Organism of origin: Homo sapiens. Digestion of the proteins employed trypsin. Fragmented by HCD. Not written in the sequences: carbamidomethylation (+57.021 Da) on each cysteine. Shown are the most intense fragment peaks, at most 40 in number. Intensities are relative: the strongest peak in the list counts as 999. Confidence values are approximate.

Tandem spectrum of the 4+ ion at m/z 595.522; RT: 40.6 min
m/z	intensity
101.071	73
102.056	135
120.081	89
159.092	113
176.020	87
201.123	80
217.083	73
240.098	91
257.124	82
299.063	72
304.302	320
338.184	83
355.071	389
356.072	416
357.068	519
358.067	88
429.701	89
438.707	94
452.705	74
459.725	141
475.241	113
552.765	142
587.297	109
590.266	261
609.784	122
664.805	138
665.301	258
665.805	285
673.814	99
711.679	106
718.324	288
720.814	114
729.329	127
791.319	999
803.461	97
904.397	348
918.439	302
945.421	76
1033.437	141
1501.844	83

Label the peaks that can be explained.
| m/z | ion |
|---|---|
| 338.184 | y2 |
| 475.241 | y3 |
| 590.266 | y4 |
| 718.324 | y5 |
| 918.439 | y7 |
| 459.725 | y7++ |
| 552.765 | y8++ |
| 609.784 | y9++ |
| 673.814 | y10++ |
| 217.083 | b2 |
| 791.319 | b7 |
| 904.397 | b8 |
| 452.705 | b8++ |
| 1033.437 | b9 |
| 664.805 | y10-H2O++ |
| 665.301 | y10-NH3++ |
| 729.329 | y11-H2O++ |
| 201.123 | SL internal |
| 101.071 | immonium Q |
| 102.056 | immonium E |
| 159.092 | immonium W |
| 665.805 | y10-NH3++ iso1 |

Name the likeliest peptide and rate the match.
SERDTSDLEQNWSLQDHYR
Conf.: 99%
Runners-up: none

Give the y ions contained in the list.
y2, y3, y4, y5, y7, y8, y9 and y10.